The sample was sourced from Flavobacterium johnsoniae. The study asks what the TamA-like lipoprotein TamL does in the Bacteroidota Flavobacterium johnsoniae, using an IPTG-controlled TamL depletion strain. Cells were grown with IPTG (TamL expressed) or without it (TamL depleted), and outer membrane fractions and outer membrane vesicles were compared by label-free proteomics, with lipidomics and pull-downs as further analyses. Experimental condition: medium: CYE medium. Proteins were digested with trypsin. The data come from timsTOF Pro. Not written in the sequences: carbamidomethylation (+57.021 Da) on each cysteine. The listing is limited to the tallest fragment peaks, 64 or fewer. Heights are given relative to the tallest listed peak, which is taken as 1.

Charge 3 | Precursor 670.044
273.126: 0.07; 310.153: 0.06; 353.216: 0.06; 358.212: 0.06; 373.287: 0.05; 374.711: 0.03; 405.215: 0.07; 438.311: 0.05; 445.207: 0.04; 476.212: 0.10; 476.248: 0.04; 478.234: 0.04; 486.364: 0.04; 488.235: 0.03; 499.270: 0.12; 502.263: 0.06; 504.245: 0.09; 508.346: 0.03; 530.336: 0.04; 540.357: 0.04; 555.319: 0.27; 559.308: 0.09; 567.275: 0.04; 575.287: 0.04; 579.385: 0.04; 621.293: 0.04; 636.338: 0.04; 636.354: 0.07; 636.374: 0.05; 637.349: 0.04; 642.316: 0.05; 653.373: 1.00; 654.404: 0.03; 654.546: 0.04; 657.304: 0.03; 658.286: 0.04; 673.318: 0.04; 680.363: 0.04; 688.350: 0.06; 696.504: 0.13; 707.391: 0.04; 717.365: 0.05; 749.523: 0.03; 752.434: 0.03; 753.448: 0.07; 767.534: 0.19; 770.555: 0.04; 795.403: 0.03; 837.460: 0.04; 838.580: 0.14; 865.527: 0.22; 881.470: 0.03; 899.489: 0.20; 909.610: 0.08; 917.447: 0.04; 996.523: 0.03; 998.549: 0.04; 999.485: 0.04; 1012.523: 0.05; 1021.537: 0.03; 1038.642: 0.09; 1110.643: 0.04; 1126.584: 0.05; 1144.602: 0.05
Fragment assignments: 653.373 is y6; 752.434 is y7 +V; 865.527 is y8 +L; 555.319 is y10++ +PF; 899.489 is b9; 996.523 is b10 +P; 636.354 is y6-NH3; 881.470 is b9-H2O; 1126.584 is b11-NH3; 358.212 is int PFL
Rank 1: LILEASSANPFLVPPGNIR, 90%
Elemental formula: C92H150N24O26
Calculated monoisotopic mass: 2007.1153 Da
Explained intensity: 40%
Bond coverage: 5 of 18
Protein match: DUF4249 domain-containing protein (SAMN05444388_103134, A0A1M5KLZ8)
Species: Flavobacterium johnsoniae
Order not shown by the fragments: L1-N9, P14-R19